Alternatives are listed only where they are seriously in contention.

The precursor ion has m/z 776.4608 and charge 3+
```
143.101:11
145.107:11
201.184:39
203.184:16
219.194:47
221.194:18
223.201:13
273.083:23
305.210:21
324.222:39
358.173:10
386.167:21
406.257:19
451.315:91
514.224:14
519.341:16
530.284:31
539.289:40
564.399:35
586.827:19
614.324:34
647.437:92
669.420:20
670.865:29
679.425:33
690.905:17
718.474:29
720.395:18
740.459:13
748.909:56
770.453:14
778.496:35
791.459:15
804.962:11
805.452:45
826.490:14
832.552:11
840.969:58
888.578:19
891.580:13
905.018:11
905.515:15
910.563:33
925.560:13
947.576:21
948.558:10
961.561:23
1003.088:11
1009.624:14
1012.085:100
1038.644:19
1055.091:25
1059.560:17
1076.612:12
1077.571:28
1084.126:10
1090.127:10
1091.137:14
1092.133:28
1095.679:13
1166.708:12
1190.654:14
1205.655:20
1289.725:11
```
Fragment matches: none made
Best hit: unassigned
Observed mass: 2326.361 Da

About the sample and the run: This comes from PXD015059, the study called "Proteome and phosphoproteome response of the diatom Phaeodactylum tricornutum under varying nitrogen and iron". Organism(s): Phaeodactylum tricornutum. Sample conditions: material: cells. Digest: trypsin. Tandem mass spectra were obtained on LTQ Orbitrap Velos.